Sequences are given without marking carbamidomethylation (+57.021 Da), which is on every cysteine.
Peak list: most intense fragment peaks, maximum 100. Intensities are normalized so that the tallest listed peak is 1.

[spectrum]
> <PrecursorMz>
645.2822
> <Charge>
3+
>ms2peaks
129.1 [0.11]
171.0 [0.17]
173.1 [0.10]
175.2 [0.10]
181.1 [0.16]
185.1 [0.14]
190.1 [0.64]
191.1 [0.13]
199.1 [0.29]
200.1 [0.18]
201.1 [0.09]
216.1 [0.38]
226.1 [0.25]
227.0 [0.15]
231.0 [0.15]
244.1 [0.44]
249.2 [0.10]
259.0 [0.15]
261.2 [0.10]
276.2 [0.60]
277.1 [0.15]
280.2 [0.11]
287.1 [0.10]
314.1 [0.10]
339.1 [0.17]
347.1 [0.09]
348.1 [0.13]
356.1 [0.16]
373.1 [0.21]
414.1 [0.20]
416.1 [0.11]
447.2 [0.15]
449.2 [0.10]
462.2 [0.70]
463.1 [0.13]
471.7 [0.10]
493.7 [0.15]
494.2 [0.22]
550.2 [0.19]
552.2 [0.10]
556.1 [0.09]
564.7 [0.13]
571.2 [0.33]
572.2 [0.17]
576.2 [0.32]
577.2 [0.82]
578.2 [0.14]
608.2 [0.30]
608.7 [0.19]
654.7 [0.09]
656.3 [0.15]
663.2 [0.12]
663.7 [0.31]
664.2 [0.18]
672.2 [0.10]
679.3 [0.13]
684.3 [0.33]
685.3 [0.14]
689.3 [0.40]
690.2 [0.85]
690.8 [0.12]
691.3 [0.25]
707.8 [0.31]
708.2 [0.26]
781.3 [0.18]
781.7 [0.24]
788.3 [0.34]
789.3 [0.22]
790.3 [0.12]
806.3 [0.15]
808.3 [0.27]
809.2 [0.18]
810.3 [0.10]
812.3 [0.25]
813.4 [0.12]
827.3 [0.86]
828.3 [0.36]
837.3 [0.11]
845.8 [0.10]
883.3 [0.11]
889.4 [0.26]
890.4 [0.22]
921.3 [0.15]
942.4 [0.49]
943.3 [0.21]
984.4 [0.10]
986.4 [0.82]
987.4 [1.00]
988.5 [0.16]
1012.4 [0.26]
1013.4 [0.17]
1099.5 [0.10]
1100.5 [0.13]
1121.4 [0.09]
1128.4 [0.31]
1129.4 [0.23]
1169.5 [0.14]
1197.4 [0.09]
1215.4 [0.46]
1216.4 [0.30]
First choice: NEEFAQSWDHIDGETR [high]
Modified residues: none
Molecular formula: C82H116N24O31
Calculated mass: 1932.8238 Da
Bond coverage: 12 of 15
Taxon: Trichodesmium erythraeum
Precursor neutral mass: 1932.825 Da
Annotation: 827.3 is y7, 690.2 is y6, 577.2 is y5, 462.2 is y4, 276.2 is y2, 942.4 is y8, 1215.4 is y10, 244.1 is b2, 216.1 is a2, 828.3 is y7 13C, 1128.4 is y9, 707.8 is y12++, 608.2 is y10++, 1216.4 is y10 13C, 1129.4 is y9 13C, 943.3 is y8 13C, 373.1 is b3, 781.3 is y13++, 356.1 is b3-NH3, 806.3 is b7, 578.2 is y5 13C, 679.3 is b11++, 564.7 is y9++, 463.1 is y4 13C, 175.2 is y1, 471.7 is y8++, 672.2 is y11++ or y6-H2O, 845.8 is y14++

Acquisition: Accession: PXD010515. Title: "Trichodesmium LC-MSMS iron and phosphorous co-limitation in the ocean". The sample was taken from Trichodesmium erythraeum IMS101. Proteins extracted, embedded in polyacrylamide tube gel, reduced, alkylated, trypsin digested, peptides extracted; label-free LC-MS/MS on Orbitrap Fusion. Experimental condition: strain: IMS101. Enzyme: trypsin. MS used: Orbitrap Fusion. Low-resolution MS/MS; allow 0.5 m/z on fragment masses.